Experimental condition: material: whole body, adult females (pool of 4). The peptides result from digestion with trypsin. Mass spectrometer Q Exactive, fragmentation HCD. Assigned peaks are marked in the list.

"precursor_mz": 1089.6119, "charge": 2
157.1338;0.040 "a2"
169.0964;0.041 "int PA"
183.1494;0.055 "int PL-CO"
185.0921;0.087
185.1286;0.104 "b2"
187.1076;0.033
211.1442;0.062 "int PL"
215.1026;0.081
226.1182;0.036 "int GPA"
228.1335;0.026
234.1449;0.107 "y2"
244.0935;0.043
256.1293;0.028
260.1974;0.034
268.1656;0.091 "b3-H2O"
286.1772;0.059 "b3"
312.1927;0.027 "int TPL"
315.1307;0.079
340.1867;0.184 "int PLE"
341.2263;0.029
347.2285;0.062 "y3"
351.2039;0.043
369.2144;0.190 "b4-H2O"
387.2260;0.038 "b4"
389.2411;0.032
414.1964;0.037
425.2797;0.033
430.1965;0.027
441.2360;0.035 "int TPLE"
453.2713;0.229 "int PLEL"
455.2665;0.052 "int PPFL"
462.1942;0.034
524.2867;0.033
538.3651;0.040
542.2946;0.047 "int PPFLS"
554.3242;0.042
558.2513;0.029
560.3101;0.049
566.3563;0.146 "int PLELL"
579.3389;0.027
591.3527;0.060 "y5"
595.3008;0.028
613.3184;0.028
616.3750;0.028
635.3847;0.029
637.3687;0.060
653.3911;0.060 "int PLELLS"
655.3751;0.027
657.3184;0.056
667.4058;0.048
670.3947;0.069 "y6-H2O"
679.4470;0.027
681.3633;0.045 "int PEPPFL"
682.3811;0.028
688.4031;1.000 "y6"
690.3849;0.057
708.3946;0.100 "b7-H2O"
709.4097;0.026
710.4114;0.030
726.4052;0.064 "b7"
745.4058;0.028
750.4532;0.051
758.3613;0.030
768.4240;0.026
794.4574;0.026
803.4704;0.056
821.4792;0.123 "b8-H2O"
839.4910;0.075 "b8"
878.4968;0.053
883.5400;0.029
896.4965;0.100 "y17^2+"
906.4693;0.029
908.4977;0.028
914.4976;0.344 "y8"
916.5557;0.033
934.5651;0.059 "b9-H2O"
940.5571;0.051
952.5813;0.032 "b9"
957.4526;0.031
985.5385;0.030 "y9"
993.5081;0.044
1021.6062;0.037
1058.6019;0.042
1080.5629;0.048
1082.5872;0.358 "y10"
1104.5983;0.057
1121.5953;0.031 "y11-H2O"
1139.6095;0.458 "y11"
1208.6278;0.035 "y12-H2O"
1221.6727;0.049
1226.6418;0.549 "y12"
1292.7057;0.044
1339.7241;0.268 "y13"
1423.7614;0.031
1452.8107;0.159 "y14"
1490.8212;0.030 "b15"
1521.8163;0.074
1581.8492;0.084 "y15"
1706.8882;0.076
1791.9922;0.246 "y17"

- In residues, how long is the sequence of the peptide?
  Its length is 21 residues.

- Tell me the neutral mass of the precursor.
  By the relation M = (m/z − 1.00728) × 2, M is 2177.209 Da.

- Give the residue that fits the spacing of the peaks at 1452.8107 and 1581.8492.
  A residue mass of 129.0426, that of glutamate (E), matches the observed gap of 129.0385.

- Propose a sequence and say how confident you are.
  IATTPLELLSGPAPEPPFLSK
How sure: secure

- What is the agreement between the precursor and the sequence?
  Theoretical m/z 1089.6065; mass error +5.0 ppm.